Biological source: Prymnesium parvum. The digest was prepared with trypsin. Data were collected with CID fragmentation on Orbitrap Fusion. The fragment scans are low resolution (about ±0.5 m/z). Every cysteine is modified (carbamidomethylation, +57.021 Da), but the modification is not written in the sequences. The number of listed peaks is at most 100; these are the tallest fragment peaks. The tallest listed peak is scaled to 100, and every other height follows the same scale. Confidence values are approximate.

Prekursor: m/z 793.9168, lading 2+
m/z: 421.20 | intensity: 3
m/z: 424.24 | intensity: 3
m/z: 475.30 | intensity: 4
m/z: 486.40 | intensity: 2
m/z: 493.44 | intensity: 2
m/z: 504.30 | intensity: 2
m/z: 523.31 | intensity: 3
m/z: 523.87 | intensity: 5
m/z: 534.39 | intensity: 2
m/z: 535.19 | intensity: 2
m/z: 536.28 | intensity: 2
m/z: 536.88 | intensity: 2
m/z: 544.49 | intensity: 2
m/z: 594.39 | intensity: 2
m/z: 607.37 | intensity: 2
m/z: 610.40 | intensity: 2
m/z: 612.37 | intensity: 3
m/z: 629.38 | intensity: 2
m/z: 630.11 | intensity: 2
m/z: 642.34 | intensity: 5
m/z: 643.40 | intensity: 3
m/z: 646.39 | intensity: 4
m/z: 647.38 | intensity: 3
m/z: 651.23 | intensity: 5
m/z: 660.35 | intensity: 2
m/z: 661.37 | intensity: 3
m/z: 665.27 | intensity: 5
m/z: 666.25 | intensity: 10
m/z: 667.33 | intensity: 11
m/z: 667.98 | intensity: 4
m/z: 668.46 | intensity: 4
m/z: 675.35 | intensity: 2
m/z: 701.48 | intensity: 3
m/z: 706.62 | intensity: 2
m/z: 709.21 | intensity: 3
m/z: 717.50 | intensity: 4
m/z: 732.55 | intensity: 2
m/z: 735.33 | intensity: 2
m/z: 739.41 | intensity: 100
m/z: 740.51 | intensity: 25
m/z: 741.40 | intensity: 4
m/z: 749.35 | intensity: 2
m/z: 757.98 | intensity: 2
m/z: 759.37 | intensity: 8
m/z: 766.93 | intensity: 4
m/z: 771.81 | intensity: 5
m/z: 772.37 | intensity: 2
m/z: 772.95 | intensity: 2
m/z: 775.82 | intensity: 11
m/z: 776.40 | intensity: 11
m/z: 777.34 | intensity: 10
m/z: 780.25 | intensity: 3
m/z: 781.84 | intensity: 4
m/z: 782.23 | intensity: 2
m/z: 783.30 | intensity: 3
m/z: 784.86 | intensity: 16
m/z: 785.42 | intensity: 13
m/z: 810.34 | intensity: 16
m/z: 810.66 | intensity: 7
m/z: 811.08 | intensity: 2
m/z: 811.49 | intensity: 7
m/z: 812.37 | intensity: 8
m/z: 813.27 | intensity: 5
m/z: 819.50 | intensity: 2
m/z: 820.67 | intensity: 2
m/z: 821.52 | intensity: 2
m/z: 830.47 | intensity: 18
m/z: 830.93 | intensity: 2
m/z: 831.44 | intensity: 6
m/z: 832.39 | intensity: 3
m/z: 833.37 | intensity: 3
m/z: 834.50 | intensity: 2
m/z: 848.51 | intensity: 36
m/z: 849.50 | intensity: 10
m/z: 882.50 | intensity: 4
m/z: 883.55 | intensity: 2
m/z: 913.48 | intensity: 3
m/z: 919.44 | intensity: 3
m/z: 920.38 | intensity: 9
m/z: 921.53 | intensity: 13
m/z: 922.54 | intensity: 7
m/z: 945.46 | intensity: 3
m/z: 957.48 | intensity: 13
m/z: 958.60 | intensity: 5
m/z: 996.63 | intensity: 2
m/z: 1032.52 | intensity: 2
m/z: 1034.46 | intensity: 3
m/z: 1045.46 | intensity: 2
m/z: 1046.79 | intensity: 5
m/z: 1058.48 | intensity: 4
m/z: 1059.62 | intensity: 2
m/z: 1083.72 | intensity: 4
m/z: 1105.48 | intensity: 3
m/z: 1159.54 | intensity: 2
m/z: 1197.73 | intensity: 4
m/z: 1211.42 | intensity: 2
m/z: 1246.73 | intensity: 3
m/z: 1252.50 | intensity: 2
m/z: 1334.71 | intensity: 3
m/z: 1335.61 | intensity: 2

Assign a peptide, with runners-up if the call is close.
#1 VAGISTTFAPPPLCR: almost certain

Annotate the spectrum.
642.34 = y(5)+, 739.41 = y(6)+ +P, 810.34 = y(7)+ +A, 957.48 = y(8)+ +F, 1058.48 = y(9)+ +T, 1159.54 = y(10)+ +T, 1246.73 = y(11)+ +S, 848.51 = b(9)+, 945.46 = b(10)+ +P, 612.37 = b(7)-H2O+, 759.37 = b(8)-H2O+, 830.47 = b(9)-H2O+, 784.86 = precursor-H2O++, 643.40 = y(5)+ M+1, 740.51 = y(6)+ M+1, 849.50 = b(9)+ M+1, 958.60 = y(8)+ M+1, 1059.62 = y(9)+ M+1

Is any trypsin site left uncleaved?
Zero.

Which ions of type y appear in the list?
y5, y6, y7, y8, y9, y10 and y11.